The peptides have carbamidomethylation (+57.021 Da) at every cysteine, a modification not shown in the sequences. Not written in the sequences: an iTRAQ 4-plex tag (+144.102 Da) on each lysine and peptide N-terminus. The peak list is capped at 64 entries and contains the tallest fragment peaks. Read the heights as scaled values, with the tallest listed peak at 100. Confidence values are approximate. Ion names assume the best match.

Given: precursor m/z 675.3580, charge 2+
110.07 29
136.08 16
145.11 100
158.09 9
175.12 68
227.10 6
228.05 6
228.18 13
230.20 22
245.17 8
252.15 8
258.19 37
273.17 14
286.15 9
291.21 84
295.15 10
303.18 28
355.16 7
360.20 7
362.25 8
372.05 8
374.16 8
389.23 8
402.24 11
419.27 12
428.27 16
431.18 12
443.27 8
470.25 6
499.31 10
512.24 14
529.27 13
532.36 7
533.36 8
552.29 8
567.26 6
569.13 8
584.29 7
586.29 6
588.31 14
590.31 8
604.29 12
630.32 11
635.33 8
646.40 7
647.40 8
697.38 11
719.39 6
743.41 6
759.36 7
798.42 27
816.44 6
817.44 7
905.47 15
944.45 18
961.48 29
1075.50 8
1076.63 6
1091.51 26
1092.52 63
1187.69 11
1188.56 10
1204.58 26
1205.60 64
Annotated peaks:
m/z 175.12: y1
m/z 470.25: y4
m/z 584.29: y5
m/z 697.38: y6
m/z 798.42: y7
m/z 961.48: y8
m/z 1092.52: y9
m/z 258.19: b1
m/z 389.23: b2
m/z 552.29: b3
m/z 588.31: b9++
m/z 158.09: y1-NH3
m/z 295.15: y2-NH3
m/z 567.26: y5-NH3
m/z 944.45: y8-NH3
m/z 1075.50: y9-NH3
m/z 635.33: b4-H2O
m/z 230.20: a1
m/z 110.07: immonium H
m/z 136.08: immonium Y
m/z 145.11: tag ion
Candidate sequences:
1. LMYTINSAHR (99%)
Mods: only the fixed ones
Formula: C56[13C]3H96N17[15N]O16S
Theoretical neutral mass: 1348.7043 Da
Precursor error: -2.1 ppm
Explained intensity: 47%
Cleavages seen: 7 of 9
Protein: Cilia- and flagella-associated protein 52 (Cfap52, Q5F201)
Residues: 408-417
Measured neutral mass: 1348.701 Da
Residues the ladder does not order: S7-H9

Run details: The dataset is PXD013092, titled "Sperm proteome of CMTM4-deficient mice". Sample origin: Mus musculus. Experimental condition: material: sperm; itraq mix: Cmtm4 knockout and wild type. Enzyme: trypsin. Instrument used: Q Exactive.